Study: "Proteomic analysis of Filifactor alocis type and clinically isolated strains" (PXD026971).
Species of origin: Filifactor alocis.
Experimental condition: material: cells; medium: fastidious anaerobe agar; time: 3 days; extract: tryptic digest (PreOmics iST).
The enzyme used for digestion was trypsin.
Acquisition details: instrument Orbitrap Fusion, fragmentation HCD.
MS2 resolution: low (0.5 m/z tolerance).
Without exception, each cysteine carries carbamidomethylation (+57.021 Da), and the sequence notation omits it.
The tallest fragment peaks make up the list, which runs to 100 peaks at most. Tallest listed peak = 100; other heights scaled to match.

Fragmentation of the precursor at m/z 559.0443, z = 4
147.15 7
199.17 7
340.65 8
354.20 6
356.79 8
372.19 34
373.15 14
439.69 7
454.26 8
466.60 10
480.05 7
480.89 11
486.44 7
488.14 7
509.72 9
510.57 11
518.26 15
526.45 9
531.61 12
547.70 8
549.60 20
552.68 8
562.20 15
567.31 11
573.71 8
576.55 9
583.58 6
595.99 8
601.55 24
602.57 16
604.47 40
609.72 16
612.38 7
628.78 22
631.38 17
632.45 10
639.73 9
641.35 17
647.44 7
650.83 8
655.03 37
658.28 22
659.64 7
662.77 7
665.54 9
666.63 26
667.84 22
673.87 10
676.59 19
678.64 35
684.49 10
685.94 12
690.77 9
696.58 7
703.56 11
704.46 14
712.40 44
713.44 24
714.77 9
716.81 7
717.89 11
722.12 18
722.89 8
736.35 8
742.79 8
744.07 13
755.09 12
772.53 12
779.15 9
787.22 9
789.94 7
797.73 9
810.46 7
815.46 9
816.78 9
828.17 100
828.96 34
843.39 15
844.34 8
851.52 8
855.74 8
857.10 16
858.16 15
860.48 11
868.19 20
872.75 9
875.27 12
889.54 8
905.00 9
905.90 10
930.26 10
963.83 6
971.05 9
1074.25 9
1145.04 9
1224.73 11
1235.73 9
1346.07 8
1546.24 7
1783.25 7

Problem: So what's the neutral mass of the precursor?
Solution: 2232.148 Da, from (m/z − 1.00728) × 4.

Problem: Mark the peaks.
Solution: 147.15 [y1], 372.19 [y3], 713.44 [y6], 860.48 [y7], 509.72 [y9++], 567.31 [y10++], 531.61 [y14+++], 612.38 [y16+++], 641.35 [b5], 712.40 [b6], 356.79 [b6++], 843.39 [b7], 486.44 [b8++], 875.27 [b15++], 354.20 [y3-H2O], 971.05 [b17-H2O++], 815.46 [a7], 844.34 [b7 iso1]

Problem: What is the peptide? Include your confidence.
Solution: LRELEAMQEDGTFDLLPKK (confident)